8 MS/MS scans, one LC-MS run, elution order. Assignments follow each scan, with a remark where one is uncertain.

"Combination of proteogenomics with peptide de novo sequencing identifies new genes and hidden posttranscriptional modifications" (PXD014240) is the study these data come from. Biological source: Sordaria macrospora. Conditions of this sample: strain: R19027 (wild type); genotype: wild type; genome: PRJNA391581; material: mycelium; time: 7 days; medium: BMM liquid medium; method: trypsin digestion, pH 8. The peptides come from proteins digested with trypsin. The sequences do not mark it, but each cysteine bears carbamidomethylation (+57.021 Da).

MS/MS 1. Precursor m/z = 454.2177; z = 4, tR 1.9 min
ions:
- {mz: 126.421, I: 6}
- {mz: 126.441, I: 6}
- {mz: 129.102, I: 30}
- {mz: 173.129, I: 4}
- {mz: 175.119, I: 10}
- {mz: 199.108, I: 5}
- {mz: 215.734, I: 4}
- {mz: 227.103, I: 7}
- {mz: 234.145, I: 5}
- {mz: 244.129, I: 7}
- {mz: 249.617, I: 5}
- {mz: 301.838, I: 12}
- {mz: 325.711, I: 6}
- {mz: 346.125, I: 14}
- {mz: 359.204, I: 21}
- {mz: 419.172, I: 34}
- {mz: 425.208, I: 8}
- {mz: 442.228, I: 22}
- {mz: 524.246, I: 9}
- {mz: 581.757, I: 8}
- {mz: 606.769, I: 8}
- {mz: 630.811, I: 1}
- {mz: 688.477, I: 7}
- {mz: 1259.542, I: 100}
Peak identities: 1259.542: y11+; 442.228: b4+; 359.204: y3+; 175.119: y1+; 524.246: y14+++; 244.129: b2+; 227.103: b2-NH3+; 199.108: internal-PT
What it could be:
* KDPTLPAKEHGNEPSR plus a calcium ion in place of two protons (+37.947 Da), site not determined (0.40)
* anything else (0.60)

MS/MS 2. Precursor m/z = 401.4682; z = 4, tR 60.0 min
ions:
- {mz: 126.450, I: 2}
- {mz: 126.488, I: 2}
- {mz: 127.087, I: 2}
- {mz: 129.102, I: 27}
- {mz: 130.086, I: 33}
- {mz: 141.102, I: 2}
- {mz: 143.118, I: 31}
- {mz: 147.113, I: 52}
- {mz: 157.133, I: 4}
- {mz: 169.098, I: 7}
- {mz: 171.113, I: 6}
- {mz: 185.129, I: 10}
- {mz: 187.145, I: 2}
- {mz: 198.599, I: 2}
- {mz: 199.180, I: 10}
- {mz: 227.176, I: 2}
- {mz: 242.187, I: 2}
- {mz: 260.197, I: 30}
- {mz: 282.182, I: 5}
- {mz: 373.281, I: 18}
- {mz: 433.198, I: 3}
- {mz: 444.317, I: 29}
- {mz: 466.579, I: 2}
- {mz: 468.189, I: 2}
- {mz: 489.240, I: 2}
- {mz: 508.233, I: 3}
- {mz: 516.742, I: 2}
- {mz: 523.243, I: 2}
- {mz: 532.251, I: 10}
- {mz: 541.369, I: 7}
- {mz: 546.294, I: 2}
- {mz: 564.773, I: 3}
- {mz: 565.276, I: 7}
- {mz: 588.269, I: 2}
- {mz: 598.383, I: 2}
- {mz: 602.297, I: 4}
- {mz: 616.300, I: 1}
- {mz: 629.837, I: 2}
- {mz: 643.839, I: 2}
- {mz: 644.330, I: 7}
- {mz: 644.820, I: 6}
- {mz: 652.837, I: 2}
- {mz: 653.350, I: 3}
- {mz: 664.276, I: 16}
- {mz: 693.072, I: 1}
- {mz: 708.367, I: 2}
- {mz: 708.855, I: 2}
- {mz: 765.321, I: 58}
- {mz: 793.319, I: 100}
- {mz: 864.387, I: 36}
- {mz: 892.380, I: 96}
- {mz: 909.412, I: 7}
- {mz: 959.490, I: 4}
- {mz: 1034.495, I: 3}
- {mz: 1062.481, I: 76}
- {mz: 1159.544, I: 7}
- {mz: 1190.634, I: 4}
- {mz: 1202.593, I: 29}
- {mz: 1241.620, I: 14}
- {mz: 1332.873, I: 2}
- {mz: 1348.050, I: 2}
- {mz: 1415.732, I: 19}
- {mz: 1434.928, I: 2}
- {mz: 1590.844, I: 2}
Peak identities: 793.319: b7+; 892.380: b8+; 1062.481: b10+; 765.321: a7+; 147.113: y1+; 864.387: a8+; 130.086: y1-NH3+; 143.118: a2+; 260.197: y2+; 444.317: y4+; 129.102: y1-H2O+; 1415.732: y13-NH3+; 373.281: y3+; 199.180: internal-LI-CO; 185.129: internal-AL; 541.369: y5+; 169.098: internal-PA; 644.330: y12-NH3++; 1159.544: b11+; 171.113: b2+; 282.182: internal-PAL; 1190.634: y11+; 157.133: internal-AL-CO; 1034.495: a10+; 242.187: y2-H2O+; 227.176: internal-LI; 187.145: y3++; 652.837: y12++; 141.102: internal-PA-CO; 643.839: y12-H2O++; 708.367: y13-NH3++; 546.294: y10++; 598.383: y6+
What it could be:
* AVQNVNEVIGPALIK plus a calcium ion in place of two protons (+37.947 Da), site not determined (0.90)

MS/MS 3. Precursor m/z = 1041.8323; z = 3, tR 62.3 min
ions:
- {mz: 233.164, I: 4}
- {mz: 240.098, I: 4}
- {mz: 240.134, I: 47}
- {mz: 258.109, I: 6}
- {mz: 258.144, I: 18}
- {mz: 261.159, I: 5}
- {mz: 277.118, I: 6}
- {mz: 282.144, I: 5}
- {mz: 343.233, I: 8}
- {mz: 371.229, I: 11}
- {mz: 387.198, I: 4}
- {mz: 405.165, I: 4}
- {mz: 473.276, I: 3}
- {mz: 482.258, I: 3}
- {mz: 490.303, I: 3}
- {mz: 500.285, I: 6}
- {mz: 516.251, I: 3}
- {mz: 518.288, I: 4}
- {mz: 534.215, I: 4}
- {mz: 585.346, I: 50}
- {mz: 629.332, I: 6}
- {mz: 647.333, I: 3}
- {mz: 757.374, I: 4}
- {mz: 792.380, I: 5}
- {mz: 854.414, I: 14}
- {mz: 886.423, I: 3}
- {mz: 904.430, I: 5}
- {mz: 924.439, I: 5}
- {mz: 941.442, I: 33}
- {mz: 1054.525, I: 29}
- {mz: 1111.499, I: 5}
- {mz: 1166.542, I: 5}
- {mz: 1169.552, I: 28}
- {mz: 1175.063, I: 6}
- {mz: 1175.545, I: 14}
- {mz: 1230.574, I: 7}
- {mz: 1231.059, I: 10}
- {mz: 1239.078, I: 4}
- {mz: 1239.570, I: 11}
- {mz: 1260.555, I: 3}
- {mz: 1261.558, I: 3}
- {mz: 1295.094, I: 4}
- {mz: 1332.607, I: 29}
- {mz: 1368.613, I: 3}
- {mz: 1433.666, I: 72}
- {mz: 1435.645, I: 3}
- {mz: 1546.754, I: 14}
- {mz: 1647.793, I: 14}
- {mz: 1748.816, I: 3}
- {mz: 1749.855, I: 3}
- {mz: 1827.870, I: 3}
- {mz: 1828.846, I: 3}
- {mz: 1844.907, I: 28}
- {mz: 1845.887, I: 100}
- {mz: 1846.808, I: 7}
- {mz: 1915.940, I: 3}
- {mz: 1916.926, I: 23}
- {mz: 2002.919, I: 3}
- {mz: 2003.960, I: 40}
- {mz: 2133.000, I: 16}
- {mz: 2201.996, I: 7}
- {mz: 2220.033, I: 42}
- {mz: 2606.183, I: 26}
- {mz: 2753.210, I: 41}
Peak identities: 1845.887: y17+; 1433.666: y13+; 585.346: y5+; 240.134: b3-H2O+; 2220.033: y21+; 2753.210: y25+; 2003.960: y19+; 941.442: y9+; 1332.607: y12+; 1054.525: y10+; 1169.552: y11+; 2606.183: y24+; 1916.926: y18+; 258.144: b3+; 2133.000: y20+; 854.414: y8+; 1647.793: y15+; 1546.754: y14+; 371.229: b4+; 343.233: a4+; 2201.996: y21-H2O+; 1230.574: y23-NH3++; 258.109: internal-EQ; 629.332: b6-H2O+; 500.285: b5-H2O+; 277.118: internal-FE; 1175.063: y22++; 261.159: internal-IF; 1166.542: y22-NH3++; 904.430: b8+; 518.288: b5+; 233.164: internal-IF-CO; 1295.094: y24-NH3++; 534.215: internal-FEQE; 1239.078: y23++; 240.098: internal-EQ-H2O; 757.374: b7-H2O+; 1368.613: y25-NH3++; 490.303: a5+; 1827.870: y17-H2O+; 647.333: b6+; 1261.558: b12-NH3+; 886.423: b8-H2O+; 1260.555: b12-H2O+; 1828.846: y17-NH3+; 1748.816: y16+
What it could be:
* GTVIFEQESESAPTTITYDISGN(-nh3)DPNAKR (0.70)
* anything else (0.30)

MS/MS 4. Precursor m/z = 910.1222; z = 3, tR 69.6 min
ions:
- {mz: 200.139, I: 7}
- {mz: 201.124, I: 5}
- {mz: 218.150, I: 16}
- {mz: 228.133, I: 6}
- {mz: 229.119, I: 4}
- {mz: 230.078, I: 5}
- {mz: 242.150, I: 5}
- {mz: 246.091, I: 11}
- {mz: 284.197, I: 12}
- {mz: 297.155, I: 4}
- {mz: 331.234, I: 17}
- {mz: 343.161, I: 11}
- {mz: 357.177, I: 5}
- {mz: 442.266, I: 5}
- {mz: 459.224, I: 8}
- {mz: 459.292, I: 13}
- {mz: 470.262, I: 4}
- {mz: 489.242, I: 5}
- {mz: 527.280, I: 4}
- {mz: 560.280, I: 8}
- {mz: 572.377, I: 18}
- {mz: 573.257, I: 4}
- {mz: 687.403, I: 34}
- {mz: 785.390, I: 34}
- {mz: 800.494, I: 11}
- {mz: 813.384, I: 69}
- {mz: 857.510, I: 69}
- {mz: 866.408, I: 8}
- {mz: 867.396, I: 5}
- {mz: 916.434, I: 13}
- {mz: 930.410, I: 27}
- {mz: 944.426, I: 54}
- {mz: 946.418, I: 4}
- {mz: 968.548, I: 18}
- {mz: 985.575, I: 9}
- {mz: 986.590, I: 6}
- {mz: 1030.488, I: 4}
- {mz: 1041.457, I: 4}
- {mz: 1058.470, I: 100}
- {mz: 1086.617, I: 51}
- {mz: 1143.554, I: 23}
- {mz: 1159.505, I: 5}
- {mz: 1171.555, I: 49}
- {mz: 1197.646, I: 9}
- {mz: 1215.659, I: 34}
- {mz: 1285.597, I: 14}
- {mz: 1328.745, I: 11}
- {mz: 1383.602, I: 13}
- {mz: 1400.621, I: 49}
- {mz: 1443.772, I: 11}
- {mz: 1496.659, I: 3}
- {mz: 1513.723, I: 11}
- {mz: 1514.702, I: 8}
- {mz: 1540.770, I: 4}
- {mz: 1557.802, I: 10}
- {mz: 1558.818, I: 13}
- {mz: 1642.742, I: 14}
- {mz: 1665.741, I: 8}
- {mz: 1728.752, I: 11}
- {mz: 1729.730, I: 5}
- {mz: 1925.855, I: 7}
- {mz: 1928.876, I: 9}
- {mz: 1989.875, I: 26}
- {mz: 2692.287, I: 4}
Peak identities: 1058.470: b11+; 813.384: b9+; 857.510: y8+; 944.426: b10+; 1086.617: y10+; 1171.555: b12+; 1400.621: b14+; 785.390: a9+; 1215.659: y11+; 687.403: y6+; 1143.554: a12+; 968.548: y9-NH3+; 572.377: y5+; 331.234: y3+; 218.150: y2+; 1642.742: b16+; 1285.597: b13+; 1383.602: b14-NH3+; 1558.818: y14+ isotope; 916.434: a10+; 459.292: y4+; 1443.772: y13+; 1328.745: y12+; 343.161: internal-IND; 800.494: y7+; 246.091: internal-MN; 1557.802: y14+; 985.575: y9+; 1197.646: y11-H2O+; 1928.876: b19+; 560.280: b6+; 200.139: y2-H2O+; 228.133: internal-NI; 201.124: y2-NH3+; 442.266: y4-NH3+; 489.242: b5+; 230.078: internal-ND; 242.150: internal-LQ; 357.177: internal-DLQ; 470.262: internal-IDLQ; 229.119: internal-DL
What it could be:
* RASSSAN(-nh3)GVMNINDLETQGIDLQIAK (0.70)
* anything else (0.30)

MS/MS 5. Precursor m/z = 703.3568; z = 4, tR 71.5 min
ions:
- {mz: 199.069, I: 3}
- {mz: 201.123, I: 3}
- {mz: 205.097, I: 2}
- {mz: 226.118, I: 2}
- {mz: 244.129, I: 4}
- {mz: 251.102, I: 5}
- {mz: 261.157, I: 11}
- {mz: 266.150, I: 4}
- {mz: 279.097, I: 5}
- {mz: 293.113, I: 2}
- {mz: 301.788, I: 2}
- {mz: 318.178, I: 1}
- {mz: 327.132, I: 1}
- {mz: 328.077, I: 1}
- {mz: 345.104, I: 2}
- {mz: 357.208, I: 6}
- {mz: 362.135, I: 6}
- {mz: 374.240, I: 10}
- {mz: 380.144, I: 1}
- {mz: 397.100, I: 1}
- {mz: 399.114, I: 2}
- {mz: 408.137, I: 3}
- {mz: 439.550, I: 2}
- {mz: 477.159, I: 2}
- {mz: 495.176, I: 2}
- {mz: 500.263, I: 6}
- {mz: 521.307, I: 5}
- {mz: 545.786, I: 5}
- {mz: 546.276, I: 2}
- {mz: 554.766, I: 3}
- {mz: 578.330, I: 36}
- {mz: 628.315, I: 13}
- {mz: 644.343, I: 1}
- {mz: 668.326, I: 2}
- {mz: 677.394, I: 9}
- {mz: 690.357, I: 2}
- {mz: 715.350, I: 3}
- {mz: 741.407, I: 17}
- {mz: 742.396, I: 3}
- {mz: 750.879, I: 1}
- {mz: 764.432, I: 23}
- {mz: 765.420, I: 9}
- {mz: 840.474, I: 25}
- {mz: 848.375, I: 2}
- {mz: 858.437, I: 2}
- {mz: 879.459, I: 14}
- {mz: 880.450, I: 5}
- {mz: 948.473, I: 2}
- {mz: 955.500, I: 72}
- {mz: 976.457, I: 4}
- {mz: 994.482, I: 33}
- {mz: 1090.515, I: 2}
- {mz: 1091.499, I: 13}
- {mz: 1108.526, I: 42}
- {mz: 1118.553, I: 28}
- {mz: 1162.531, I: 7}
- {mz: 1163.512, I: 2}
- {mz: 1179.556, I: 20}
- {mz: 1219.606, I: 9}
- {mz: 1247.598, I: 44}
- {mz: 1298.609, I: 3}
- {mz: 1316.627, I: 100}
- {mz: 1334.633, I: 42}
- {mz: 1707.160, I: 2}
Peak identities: 1108.526: y10+; 578.330: y5+; 994.482: y9+; 764.432: y7+; 1179.556: y11+; 879.459: y8+; 628.315: internal-PPAPHQ; 1091.499: y10-NH3+; 261.157: y2+; 374.240: y3+; 677.394: y6+; 1162.531: y11-NH3+; 357.208: y3-NH3+; 500.263: internal-PPAPH; 362.135: internal-YES-H2O; 521.307: y4+; 266.150: internal-APP; 244.129: y2-NH3+; 408.137: internal-DYE; 554.766: y10++; 345.104: internal-NN(deam)D; 1090.515: y10-H2O+; 690.357: internal-PHQIVD; 495.176: internal-DYES; 380.144: internal-YES; 750.879: b14-H2O++; 318.178: internal-GFL
What it could be:
* IAPPAPHQIVDYESLANN(deam)DSVGFLNK (0.90)
Modifications: deamidation on N18
Bond coverage: 10 of 25

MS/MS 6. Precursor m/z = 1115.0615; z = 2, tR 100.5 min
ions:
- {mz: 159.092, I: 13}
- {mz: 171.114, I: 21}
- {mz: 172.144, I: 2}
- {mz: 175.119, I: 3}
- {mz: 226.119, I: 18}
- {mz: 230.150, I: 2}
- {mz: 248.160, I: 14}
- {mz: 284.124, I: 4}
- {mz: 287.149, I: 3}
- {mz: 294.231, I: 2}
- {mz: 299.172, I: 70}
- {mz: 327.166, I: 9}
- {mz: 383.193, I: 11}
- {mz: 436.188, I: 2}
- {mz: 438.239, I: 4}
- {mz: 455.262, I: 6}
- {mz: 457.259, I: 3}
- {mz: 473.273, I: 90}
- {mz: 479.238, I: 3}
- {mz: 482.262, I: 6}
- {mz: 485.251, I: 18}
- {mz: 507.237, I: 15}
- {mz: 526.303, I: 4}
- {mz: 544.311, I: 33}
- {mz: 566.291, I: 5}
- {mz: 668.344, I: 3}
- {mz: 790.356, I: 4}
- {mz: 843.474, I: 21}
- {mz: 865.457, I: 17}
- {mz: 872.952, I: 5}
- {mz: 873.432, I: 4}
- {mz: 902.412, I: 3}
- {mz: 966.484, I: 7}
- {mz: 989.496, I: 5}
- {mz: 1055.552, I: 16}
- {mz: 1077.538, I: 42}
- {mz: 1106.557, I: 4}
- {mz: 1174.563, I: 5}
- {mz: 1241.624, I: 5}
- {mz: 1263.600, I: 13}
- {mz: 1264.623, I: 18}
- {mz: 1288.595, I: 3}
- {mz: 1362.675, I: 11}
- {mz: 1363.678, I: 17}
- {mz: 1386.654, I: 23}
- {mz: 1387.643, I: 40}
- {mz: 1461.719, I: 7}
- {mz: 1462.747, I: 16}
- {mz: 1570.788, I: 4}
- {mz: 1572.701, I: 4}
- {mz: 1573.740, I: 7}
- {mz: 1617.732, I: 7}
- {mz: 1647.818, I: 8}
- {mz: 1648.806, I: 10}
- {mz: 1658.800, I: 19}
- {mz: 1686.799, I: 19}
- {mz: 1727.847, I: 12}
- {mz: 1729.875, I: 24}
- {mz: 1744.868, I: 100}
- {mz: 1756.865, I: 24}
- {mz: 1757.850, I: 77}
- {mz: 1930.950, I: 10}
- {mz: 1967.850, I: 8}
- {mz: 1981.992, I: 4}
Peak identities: 1744.868: y15+; 473.273: y4+; 299.172: b3+; 1077.538: y18-H2O++; 544.311: y5+; 1756.865: b15+; 1386.654: b12+; 843.474: y7+; 171.114: b2+; 485.251: b4+; 226.119: internal-PQ; 1055.552: y9+; 248.160: y2+; 159.092: W immonium; 1727.847: y15-NH3+; 1930.950: y16+; 327.166: internal-PQT; 1647.818: y14+; 455.262: y4-H2O+; 1174.563: b10+; 1241.624: y10+; 1106.557: p-NH3++; 790.356: b7+; 526.303: y5-H2O+; 457.259: a4+; 230.150: y2-H2O+
What it could be:
* GLQWPGEVVWPDWIAPQTK, carrying a sodium ion in place of a proton (+21.982 Da) at an undetermined site (0.90)

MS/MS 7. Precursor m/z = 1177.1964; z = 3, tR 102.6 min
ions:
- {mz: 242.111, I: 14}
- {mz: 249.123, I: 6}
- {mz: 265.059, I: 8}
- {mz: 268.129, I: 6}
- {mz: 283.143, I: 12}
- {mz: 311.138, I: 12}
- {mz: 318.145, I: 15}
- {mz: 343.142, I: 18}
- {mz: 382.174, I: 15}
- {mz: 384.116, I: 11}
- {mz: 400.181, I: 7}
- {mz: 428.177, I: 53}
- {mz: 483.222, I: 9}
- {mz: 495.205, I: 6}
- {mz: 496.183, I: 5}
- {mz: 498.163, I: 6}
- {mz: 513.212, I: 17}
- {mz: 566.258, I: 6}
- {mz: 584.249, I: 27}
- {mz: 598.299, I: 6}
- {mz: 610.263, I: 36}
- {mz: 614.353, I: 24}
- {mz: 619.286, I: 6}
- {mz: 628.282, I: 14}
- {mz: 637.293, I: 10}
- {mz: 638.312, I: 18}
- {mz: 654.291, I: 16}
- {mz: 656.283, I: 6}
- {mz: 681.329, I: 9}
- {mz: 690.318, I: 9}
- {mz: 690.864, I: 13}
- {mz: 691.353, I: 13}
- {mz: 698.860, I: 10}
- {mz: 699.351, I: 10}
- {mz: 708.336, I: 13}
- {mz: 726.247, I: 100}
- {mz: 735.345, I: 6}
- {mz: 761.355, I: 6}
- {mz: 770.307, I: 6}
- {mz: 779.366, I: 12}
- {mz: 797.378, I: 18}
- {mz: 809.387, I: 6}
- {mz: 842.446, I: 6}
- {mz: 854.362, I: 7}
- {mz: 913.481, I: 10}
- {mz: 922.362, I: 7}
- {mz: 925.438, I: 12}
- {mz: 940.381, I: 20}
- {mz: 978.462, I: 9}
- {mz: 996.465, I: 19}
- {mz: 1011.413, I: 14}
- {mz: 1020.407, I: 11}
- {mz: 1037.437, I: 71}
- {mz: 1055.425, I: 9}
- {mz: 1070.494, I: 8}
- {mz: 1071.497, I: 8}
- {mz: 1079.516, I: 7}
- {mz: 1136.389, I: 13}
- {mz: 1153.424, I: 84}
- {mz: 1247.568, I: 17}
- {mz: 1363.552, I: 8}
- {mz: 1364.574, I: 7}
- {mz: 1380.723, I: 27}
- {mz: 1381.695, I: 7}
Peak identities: 726.247: y6+; 1153.424: y11+; 428.177: internal-PSGGE; 996.465: b10+; 343.142: internal-PMN; 797.378: b8+; 382.174: b3+; 628.282: y6-H3PO4+; 242.111: internal-PSG; 708.336: b7-H2O+; 1136.389: y11-NH3+; 311.138: b2+; 283.143: a2+; 925.438: b9+; 779.366: b8-H2O+; 384.116: y3+; 637.293: b6-H2O+; 978.462: b10-H2O+; 483.222: b4+; 265.059: y2-H2O+; 1363.552: y13+; 1079.516: b11-H2O+; 400.181: y4-H3PO4+; 566.258: b5-H2O+; 498.163: y4+
What it could be:
* YFATTAAAQATGPLMGAATEAGNPIPSGGEPMNTS(ph)P (0.25)
* anything else (0.75)

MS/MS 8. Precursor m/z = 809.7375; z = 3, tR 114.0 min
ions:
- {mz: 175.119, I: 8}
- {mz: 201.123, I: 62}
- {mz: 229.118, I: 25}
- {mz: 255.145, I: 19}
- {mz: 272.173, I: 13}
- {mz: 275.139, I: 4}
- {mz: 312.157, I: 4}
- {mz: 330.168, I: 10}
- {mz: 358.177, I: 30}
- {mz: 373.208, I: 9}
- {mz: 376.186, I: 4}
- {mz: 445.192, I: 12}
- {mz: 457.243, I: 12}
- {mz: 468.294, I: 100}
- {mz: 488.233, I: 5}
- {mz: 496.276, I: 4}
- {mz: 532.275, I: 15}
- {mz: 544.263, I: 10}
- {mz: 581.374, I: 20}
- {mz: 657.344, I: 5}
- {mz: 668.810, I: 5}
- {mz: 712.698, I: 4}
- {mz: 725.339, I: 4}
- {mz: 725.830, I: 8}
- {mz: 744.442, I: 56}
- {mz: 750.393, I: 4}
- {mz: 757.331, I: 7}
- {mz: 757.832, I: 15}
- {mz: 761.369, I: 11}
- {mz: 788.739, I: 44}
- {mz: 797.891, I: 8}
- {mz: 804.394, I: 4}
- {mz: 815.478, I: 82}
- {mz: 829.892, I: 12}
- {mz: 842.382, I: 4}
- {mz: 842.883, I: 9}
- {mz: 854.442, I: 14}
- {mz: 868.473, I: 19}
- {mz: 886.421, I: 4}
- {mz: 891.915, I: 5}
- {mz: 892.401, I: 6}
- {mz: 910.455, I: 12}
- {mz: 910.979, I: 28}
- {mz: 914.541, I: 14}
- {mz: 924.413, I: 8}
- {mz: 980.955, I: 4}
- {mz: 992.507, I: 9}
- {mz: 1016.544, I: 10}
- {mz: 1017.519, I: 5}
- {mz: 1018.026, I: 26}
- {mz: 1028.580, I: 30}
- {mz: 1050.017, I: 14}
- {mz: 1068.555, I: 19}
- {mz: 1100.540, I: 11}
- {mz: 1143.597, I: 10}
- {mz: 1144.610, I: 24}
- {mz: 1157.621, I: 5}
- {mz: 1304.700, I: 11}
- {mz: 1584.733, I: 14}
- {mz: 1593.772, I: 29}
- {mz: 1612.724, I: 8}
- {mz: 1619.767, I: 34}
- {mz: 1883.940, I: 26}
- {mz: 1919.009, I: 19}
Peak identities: none made
What it could be: unassigned